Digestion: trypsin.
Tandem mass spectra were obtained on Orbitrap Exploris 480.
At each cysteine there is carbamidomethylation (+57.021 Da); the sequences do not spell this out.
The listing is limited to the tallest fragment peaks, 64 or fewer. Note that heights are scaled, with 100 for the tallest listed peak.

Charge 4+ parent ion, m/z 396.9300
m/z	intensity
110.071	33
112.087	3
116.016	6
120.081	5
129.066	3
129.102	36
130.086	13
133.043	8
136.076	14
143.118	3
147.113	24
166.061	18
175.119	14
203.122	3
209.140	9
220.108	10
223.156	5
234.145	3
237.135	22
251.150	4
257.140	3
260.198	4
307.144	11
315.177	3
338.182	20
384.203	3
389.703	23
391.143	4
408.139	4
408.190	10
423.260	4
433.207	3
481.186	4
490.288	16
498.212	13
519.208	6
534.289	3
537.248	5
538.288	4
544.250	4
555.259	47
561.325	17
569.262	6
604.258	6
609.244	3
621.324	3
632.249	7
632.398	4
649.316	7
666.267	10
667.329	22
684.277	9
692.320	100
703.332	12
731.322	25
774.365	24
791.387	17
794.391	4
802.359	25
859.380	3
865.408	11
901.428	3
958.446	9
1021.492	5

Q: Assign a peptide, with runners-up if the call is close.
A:
  VDNHQHAVGECYR [99%]

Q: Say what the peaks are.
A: {"y1": 175.119, "y2": 338.182, "y3": 498.212, "y5": 684.277, "b6": 731.322, "b7": 802.359, "b8": 901.428, "b9": 958.446, "b10++": 544.250, "y3-NH3": 481.186, "y4-H2O": 609.244, "y5-H2O": 666.267, "a7": 774.365, "imm(H)": 110.071, "imm(R-NH3)": 112.087, "imm(C(cam))": 133.043, "imm(Y)": 136.076}

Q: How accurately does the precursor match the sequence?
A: Against the calculated m/z of 396.9298, the error is +0.6 ppm.